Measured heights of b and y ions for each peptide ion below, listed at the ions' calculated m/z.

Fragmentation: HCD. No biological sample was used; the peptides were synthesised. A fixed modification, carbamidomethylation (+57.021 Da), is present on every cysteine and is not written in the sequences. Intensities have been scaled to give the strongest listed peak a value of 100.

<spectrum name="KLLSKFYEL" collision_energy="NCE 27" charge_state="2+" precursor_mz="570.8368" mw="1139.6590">
<mzs>132.102 242.186 261.145 355.270 359.237 424.208 440.768 442.302 450.247 505.289 506.789 570.397 699.371 717.466 786.403 880.529 899.487 1009.572 1012.571</mzs>
<intensities>16 28 13 24 1 7 7 14 1 71 1 14 9 13 42 24 100 15 59</intensities>
<assignment>"y1" "b2" "y2" "b3" "b6++" "y3" "b7++" "b4" "y7++" "b8++" "y8++" "b5" "y5" "b6" "y6" "b7" "y7" "b8" "y8"</assignment>
</spectrum>

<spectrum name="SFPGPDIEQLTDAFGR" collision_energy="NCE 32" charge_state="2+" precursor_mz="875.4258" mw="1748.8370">
<mzs>175.119 232.140 235.108 332.160 379.209 389.182 450.246 454.235 565.273 666.321 681.338 709.849 714.346 758.376 779.405 831.910 907.463 1036.506 1084.531 1149.590 1264.617 1361.670 1418.691 1515.744</mzs>
<intensities>1 3 2 1 3 1 11 1 4 11 14 5 1 100 9 2 11 20 1 9 3 6 8 6</intensities>
<assignment>"y1" "y2" "b2" "b3" "y3" "b4" "y4" "y8++" "y5" "y6" "y12++" "y13++" "b7" "y14++" "y7" "y15++" "y8" "y9" "b10" "y10" "y11" "y12" "y13" "y14"</assignment>
</spectrum>

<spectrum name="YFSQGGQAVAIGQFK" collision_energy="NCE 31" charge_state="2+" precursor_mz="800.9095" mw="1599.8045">
<mzs>147.113 294.181 311.139 398.171 422.240 479.261 526.230 583.251 592.345 602.328 663.382 762.451 833.488 839.368 938.437 961.547 1018.568 1075.589 1203.648 1290.680</mzs>
<intensities>19 29 56 16 7 100 6 4 42 7 97 43 46 5 5 14 28 87 9 43</intensities>
<assignment>"y1" "y2" "b2" "b3" "y3" "y4" "b4" "b5" "y5" "y12++" "y6" "y7" "y8" "b8" "b9" "y9" "y10" "y11" "y12" "y13"</assignment>
</spectrum>

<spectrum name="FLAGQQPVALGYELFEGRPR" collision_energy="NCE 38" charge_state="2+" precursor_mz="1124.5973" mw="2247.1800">
<mzs>175.119 261.160 272.172 332.197 389.218 485.294 517.277 704.373 802.433 874.489 994.521 1223.617 1407.738 1603.859</mzs>
<intensities>37 100 49 24 22 48 23 10 31 23 11 25 14 44</intensities>
<assignment>"y1" "b2" "y2" "b3" "b4" "y4" "b5" "y12++" "y14++" "y7" "y18++" "y10" "y12" "y14"</assignment>
</spectrum>

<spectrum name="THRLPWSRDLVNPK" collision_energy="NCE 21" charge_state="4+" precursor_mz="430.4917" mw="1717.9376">
<mzs>147.113 198.111 239.114 244.166 254.653 303.180 343.198 345.526 358.208 383.869 395.215 396.219 404.556 421.248 421.563 442.251 454.586 457.277 464.764 492.600 494.284 508.299 524.951 539.971 557.804 570.361 575.299 606.330 631.841 662.872 681.375 685.388 738.397</mzs>
<intensities>4 7 12 11 20 4 8 3 4 10 10 5 30 2 6 1 10 3 19 55 79 11 3 100 24 4 2 44 6 3 22 2 21</intensities>
<assignment>"y1" "b3++" "b2" "y2" "b4++" "b5++" "y6++" "b8+++" "y3" "b9+++" "b3" "b6++" "y10+++" "y7++" "b10+++" "y11+++" "b11+++" "y4" "y8++" "b12+++" "y12+++" "b4" "b13+++" "y13+++" "y9++" "y5" "b9++" "y10++" "b10++" "y11++" "b11++" "y6" "b12++"</assignment>
</spectrum>

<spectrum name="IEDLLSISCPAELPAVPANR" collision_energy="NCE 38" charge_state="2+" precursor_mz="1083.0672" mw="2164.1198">
<mzs>175.119 243.134 289.162 358.161 360.199 457.252 471.245 556.320 584.329 627.357 671.361 724.410 837.494 966.537 1037.574 1134.627 1294.657 1381.689 1494.773 1581.805 1694.889</mzs>
<intensities>19 16 4 81 2 100 17 11 3 3 3 55 26 5 3 40 12 31 6 13 2</intensities>
<assignment>"y1" "b2" "y2" "b3" "y3" "y4" "b4" "y5" "b5" "y6" "b6" "y7" "y8" "y9" "y10" "y11" "y12" "y13" "y14" "y15" "y16"</assignment>
</spectrum>

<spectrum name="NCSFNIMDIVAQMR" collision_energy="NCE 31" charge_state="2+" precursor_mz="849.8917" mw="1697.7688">
<mzs>175.119 275.081 306.159 362.113 434.218 505.255 604.324 623.224 717.408 736.308 832.435 963.475 1076.559 1190.602 1337.670 1424.703</mzs>
<intensities>9 39 6 6 6 26 19 6 23 6 43 100 30 49 20 37</intensities>
<assignment>"y1" "b2" "y2" "b3" "y3" "y4" "y5" "b5" "y6" "b6" "y7" "y8" "y9" "y10" "y11" "y12"</assignment>
</spectrum>

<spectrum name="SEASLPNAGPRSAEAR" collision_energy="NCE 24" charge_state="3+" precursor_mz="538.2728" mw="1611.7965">
<mzs>175.119 217.082 246.156 288.119 375.151 393.714 422.225 457.744 488.235 514.765 563.292 619.834 663.350 684.331 698.868 763.390 1080.543</mzs>
<intensities>1 31 3 8 3 1 1 1 2 1 81 15 46 1 100 1 1</intensities>
<assignment>"y1" "b2" "y2" "b3" "b4" "y7++" "y8++" "y9++" "b5" "y10++" "y11++" "y12++" "y13++" "b14++" "y14++" "y15++" "b11"</assignment>
</spectrum>

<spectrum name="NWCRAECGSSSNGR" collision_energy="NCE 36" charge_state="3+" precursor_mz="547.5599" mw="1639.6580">
<mzs>175.119 232.140 301.130 346.183 412.669 433.215 520.247 590.760 607.279 617.261 664.301 670.775 688.298 763.815 817.341 824.332 953.374 1024.411</mzs>
<intensities>7 4 4 8 1 20 30 13 20 2 33 100 1 13 7 18 6 6</intensities>
<assignment>"y1" "y2" "b2" "y3" "y8++" "y4" "y5" "y11++" "y6" "b4" "y7" "y12++" "b5" "y13++" "b6" "y8" "y9" "y10"</assignment>
</spectrum>

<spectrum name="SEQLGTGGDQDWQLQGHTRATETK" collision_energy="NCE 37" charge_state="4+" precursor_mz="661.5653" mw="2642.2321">
<mzs>147.113 217.082 248.160 345.140 377.203 458.225 472.251 478.251 500.762 515.246 549.288 564.791 616.294 621.333 685.363 705.389 778.402 806.437 835.916 899.945 943.496 957.459 985.969 1000.517 1014.480 1093.515 1128.576 1241.660 1369.718</mzs>
<intensities>36 94 79 100 9 13 11 9 43 6 11 43 4 82 45 18 57 24 37 11 15 9 9 57 24 11 31 24 9</intensities>
<assignment>"y1" "b2" "y2" "b3" "y3" "b4" "y8++" "y4" "y9++" "b5" "y5" "y10++" "b6" "y11++" "y12++" "y6" "y13++" "y7" "y14++" "y15++" "y8" "y16++" "y17++" "y9" "y18++" "y20++" "y10" "y11" "y12"</assignment>
</spectrum>

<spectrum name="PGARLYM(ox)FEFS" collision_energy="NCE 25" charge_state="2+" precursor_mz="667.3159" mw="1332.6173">
<mzs>106.050 155.081 226.119 253.118 329.687 382.161 382.220 403.205 476.739 495.304 529.229 541.260 614.795 676.265 805.403 839.328 952.471 1081.514 1108.513 1179.550 1228.582 1236.572</mzs>
<intensities>2 1 1 31 1 2 2 13 14 2 2 100 40 1 10 1 6 26 1 1 1 1</intensities>
<assignment>"y1" "b2" "b3" "y2" "b6++" "y3" "b4" "b7++" "b8++" "b5" "y4" "b9++" "b10++" "y5" "b7" "y6" "b8" "b9" "y8" "y9" "b10" "y10"</assignment>
</spectrum>